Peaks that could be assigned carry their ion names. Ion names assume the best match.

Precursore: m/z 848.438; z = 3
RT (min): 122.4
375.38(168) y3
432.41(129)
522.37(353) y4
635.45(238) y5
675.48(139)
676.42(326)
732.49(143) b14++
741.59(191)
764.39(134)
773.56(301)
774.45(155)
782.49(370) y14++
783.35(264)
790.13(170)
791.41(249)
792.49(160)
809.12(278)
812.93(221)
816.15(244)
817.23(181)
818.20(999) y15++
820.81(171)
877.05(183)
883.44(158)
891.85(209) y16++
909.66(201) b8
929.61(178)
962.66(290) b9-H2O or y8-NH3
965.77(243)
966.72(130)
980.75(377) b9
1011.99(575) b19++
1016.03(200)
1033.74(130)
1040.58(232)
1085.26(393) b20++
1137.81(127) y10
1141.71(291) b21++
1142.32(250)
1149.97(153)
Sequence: FVSISDLFAPTDLGTESQIFISR, probability 90%
Elemental formula: C116H179N27O37
Matched intensity: 48%
Bond coverage: 9 of 22

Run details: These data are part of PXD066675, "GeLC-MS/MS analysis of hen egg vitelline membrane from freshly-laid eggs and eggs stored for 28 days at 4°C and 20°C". The sample derives from Gallus gallus. Recorded for this sample: strain: Lohmann Tradition laying hens; material: egg vitelline membrane; time: 0 days (freshly laid); treatment: none (freshly laid). Protein cleavage by trypsin. Run on LTQ Orbitrap Velos. Fragment m/z values are accurate only to about 0.5.